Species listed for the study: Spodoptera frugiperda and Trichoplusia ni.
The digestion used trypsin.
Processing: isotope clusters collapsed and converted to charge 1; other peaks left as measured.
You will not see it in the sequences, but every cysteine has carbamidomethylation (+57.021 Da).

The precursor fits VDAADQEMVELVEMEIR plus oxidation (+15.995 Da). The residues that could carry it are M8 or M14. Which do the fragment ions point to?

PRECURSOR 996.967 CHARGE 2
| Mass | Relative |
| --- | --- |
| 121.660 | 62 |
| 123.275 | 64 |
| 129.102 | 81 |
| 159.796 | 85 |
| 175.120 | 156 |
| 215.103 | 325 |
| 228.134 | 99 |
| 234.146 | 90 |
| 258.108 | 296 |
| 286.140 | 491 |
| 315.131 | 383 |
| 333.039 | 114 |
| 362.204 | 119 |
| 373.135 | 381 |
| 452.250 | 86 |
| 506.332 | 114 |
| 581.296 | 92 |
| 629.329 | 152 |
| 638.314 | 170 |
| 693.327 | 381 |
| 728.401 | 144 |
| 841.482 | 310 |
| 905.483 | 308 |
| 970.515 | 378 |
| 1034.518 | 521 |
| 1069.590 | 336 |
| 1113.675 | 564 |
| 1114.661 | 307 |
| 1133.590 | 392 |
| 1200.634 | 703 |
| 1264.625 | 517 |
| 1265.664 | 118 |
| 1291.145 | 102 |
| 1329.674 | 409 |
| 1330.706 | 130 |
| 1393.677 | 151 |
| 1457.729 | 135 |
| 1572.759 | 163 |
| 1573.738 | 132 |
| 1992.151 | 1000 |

M14 fits y5 at 693.327, y8 at 1034.518 and y9 at 1133.590; the alternative, M8, fails to. VDAADQEMVELVEM[Oxidation]EIR, with M14 as the site.

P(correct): 99%
Annotation: y1 175.120; y5 693.327; y7 905.483; y8 1034.518; y9 1133.590; y10 1264.625; y11 1393.677; b2 215.103; b3 286.140; y5-CH4SO 629.329; y6-CH4SO 728.401; y7-CH4SO 841.482; y9-CH4SO 1069.590; y10-CH4SO 1200.634; y11-CH4SO 1329.674; y12-CH4SO 1457.729; y13-CH4SO 1572.759; internal DAA 258.108; internal ADQ 315.131; internal DQE 373.135